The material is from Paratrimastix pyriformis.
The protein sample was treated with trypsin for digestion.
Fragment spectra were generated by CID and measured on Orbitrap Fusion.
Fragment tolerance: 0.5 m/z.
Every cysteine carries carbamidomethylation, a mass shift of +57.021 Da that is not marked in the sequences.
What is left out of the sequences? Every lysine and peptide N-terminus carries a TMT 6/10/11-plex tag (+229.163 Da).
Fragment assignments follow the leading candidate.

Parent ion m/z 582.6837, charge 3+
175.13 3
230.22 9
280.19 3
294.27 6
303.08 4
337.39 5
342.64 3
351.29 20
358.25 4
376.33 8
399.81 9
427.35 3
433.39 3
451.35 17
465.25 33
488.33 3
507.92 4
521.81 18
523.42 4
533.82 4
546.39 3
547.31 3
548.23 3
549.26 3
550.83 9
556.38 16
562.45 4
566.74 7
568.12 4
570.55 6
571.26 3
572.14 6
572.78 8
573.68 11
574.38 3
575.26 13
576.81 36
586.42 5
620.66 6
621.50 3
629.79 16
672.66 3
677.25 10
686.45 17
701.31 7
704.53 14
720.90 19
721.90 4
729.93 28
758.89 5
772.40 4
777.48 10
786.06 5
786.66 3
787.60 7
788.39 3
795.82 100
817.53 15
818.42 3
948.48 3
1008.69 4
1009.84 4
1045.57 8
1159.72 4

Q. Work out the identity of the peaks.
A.
  175.13 y1 +R
  488.33 y4 +LSL
  575.26 y5 +S
  704.53 y6 +E
  817.53 y7 +L
  948.48 y8 +M
  1045.57 y9 +P
  523.42 y9(2+)
  1159.72 y10 +N
  294.27 b1(2+) +K
  351.29 b2(2+) +N
  399.81 b3(2+) +P
  465.25 b4(2+) +M
  521.81 b5(2+) +L
  586.42 b6(2+) +E
  629.79 b7(2+) +S
  686.45 b8(2+) +L
  729.93 b9(2+) +S
  786.66 b10(2+) +L
  358.25 y3-NH3
  677.25 b8-H2O(2+)
  720.90 b9-H2O(2+)
  777.48 b10-H2O(2+)
  576.81 parent-H2O(3+)
  818.42 y7 13C

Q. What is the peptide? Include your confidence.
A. KNPMLESLSLR, 0.99

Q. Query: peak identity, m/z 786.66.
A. For m/z 786.66, the assignment is b10(2+): the first 10 residues (KNPMLESLSL), charge 2+.

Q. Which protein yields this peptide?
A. Uncharacterized protein (PAPYR_6597, A0ABQ8UKG7), residues 106 to 116; number of other genes with the same peptide: 1.